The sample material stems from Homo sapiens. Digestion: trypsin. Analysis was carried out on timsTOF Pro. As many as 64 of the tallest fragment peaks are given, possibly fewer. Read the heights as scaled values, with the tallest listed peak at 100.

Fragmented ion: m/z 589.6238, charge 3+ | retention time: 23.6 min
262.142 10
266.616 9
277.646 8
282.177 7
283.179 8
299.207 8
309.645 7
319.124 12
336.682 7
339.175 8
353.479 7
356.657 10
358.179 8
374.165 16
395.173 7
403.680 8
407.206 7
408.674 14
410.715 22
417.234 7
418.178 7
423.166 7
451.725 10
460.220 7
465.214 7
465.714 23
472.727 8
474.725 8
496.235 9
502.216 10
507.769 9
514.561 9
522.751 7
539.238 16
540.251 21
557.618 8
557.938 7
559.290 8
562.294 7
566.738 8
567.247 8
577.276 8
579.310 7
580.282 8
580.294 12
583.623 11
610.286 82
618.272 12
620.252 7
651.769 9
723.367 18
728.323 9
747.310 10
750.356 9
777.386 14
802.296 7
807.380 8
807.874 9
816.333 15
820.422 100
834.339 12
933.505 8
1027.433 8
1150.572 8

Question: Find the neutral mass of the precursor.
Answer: Computed: 1765.850 Da. Method: (m/z − 1.00728) × 3.

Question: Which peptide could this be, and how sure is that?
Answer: SQHQHESLPLAYNDK - 0.99

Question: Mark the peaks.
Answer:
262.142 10 y2
266.616 9 ?
277.646 8 ?
282.177 7 ?
283.179 8 ?
299.207 8 ?
309.645 7 b5++
319.124 12 ?
336.682 7 ?
339.175 8 ?
353.479 7 ?
356.657 10 ?
358.179 8 y3-H2O
374.165 16 b6++
395.173 7 ?
403.680 8 ?
407.206 7 ?
408.674 14 b7-H2O++
410.715 22 y7++
417.234 7 ?
418.178 7 ?
423.166 7 ?
451.725 10 ?
460.220 7 ?
465.214 7 b8-H2O++
465.714 23 b8-NH3++
472.727 8 ?
474.725 8 ?
496.235 9 ?
502.216 10 ?
507.769 9 ?
514.561 9 ?
522.751 7 b9++
539.238 16 y4
540.251 21 ?
557.618 8 ?
557.938 7 ?
559.290 8 internal-PLAYN
562.294 7 ?
566.738 8 ?
567.247 8 ?
577.276 8 ?
579.310 7 ?
580.282 8 ?
580.294 12 ?
583.623 11 precursor-H2O+++
610.286 82 y5
618.272 12 b5
620.252 7 ?
651.769 9 ?
723.367 18 y6
728.323 9 ?
747.310 10 b6
750.356 9 ?
777.386 14 ?
802.296 7 ?
807.380 8 ?
807.874 9 ?
816.333 15 b7-H2O
820.422 100 y7
834.339 12 b7
933.505 8 y8
1027.433 8 ?
1150.572 8 ?